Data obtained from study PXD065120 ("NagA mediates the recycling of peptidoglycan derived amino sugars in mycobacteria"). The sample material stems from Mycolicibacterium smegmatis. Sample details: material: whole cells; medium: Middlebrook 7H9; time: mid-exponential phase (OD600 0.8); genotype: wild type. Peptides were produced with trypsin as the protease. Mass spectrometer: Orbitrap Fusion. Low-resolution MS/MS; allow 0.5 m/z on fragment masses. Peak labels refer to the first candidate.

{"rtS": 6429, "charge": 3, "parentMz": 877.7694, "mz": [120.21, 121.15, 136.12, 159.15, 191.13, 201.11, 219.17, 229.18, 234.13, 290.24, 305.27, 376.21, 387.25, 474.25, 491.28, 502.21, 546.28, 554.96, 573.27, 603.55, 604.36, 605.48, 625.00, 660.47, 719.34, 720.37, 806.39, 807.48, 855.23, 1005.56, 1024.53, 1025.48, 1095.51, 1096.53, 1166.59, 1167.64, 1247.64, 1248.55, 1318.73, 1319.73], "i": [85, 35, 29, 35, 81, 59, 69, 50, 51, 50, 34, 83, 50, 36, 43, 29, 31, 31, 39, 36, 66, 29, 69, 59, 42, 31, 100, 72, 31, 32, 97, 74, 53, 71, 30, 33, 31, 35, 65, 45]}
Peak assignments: 234.13 (y(2) +SK), 305.27 (y(3) +A), 376.21 (y(4) +A), 491.28 (y(5) +D), 604.36 (y(6) +L), 719.34 (y(7) +D), 806.39 (y(8) +S), 1024.53 (y(10) +FA), 1095.51 (y(11) +A), 1166.59 (y(12) +A), 229.18 (b(2) +LD), 1005.56 (b(8)), 1247.64 (b(10) +LE), 1318.73 (b(11) +A), 201.11 (a(2)), 120.21 (F immonium), 136.12 (Y immonium), 605.48 (y(6) M+1), 1025.48 (y(10) M+1), 1319.73 (b(11) M+1)
Rank 1: LDLSQYRELEAFAAFASDLDAASK (confidence 99%)
Modifications: none
Chemical formula: C117H179N29O40
Explained intensity: 54%
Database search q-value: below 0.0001
From protein: ATP synthase subunit alpha (atpA, A0R202)
Taxon: Mycolicibacterium smegmatis
Neutral mass: 2630.286 Da
Order not fixed by the main ion series: L1-D2, L3-E8, L9-E10, F15-A16, S23-K24